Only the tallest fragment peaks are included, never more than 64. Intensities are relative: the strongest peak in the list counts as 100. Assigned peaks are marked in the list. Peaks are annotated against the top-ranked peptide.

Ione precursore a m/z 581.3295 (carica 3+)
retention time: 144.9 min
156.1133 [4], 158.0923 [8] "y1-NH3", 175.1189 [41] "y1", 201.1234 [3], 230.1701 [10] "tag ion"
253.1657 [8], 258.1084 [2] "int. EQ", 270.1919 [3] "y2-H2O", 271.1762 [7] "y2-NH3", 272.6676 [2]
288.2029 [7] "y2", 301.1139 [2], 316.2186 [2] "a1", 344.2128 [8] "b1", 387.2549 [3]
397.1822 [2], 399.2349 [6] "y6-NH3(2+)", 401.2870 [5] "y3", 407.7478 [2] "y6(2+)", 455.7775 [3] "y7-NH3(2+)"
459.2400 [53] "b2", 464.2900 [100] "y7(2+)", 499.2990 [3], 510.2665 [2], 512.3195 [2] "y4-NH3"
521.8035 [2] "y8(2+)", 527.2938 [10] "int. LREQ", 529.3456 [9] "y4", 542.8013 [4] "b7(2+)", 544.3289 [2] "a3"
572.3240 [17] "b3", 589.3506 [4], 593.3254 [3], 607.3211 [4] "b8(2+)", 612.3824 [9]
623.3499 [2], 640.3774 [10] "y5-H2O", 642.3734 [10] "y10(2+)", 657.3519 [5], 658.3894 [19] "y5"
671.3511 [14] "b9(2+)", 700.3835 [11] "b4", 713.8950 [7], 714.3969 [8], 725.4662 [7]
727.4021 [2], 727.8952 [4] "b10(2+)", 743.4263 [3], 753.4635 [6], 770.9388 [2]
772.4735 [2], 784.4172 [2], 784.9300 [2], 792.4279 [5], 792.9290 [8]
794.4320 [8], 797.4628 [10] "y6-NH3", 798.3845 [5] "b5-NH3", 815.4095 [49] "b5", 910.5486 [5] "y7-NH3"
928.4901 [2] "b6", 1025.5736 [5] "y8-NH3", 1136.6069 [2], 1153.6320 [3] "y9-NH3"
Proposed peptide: [TMT6plex]-NDLQDLREQILR 0.99
Chemical formula: C71[13C]4H129N22[15N]O24
Calculated monoisotopic mass: 1740.9685 Da
Error: -1.1 ppm
Backbone bonds with an ion: 11 of 11
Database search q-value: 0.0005
Order taken from the database: none

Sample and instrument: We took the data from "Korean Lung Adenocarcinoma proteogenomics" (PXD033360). Taxon: Homo sapiens. Digestion of the proteins employed trypsin. Tandem mass spectra were obtained on Q Exactive by means of HCD fragmentation.